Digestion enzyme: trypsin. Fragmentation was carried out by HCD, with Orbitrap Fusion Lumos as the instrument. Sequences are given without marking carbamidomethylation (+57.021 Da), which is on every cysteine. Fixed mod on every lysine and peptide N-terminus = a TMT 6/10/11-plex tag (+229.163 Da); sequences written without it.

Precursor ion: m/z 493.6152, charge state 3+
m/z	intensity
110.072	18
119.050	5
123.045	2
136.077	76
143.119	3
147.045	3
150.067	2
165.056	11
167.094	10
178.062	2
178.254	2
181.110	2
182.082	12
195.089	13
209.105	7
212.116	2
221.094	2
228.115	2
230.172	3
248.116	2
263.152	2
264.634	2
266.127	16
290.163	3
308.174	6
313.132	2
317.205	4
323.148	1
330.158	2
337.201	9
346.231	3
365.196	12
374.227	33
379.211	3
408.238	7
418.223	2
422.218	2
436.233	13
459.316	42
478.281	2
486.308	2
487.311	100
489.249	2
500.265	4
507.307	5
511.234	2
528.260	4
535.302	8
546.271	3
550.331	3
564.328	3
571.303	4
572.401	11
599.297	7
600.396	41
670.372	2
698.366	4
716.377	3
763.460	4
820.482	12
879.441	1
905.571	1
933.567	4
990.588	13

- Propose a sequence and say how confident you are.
  SGLIYGIGHAVY
Confidence: 99%
Also possible: -

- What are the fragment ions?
  110.072 is Imm-H | 136.077 is Imm-Y | 167.094 is GH-28 internal | 181.110 is HA-28 internal | 182.082 is y1 | 195.089 is GH internal | 209.105 is HA internal | 221.094 is YG internal | 230.172 is intact tag | 266.127 is GHA internal | 308.174 is IGH internal | 317.205 is b1 | 346.231 is a2 | 365.196 is GIGH internal | 374.227 is b2 | 379.211 is IGHA internal | 459.316 is a3 | 487.311 is b3 | 489.249 is y4 | 546.271 is y5 | 564.328 is b9(2+) | 572.401 is a4 | 600.396 is b4 | 716.377 is y7 | 763.460 is b5 | 820.482 is b6 | 879.441 is y8 | 905.571 is a7 | 933.567 is b7 | 990.588 is b8

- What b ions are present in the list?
  b1, b2, b3, b4, b5, b6, b7, b8 and b9.

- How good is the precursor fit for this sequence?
  The calculated m/z comes out at 493.6117, for an error of +7.1 ppm.

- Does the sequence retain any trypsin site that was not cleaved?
  The peptide contains none.

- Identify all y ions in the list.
  y1, y4, y5, y7 and y8.